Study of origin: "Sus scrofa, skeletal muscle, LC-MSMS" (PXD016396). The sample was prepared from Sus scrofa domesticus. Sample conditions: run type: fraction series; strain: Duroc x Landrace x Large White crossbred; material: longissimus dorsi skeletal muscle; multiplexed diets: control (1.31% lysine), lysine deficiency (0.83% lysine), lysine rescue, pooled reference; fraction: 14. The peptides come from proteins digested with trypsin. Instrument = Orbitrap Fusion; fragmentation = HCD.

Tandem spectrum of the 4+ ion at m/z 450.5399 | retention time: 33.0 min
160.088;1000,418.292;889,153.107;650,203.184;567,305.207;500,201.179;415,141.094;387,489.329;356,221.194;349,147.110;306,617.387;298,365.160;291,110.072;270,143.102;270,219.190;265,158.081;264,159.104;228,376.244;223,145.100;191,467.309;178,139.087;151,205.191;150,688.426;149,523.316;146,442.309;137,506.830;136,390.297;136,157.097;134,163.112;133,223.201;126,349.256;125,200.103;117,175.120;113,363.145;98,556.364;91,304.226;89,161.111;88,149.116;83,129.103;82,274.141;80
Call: (+304.21)-IAQAVEK(+304.21)K(+304.21) [very high]
Molecular formula: C60[13C]21H143N20[15N]3O21 | Calculated monoisotopic mass: 1798.1444 Da | Matched intensity: 26% | Bond coverage: 6 of 7 | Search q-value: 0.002 | Measured neutral mass: 1798.130 Da
Identified fragments: 442.309: y2(2+); 506.830: y3(2+); 556.364: y4(2+); 418.292: b1; 489.329: b2; 617.387: b3; 688.426: b4; 390.297: a1; 305.207: tag ion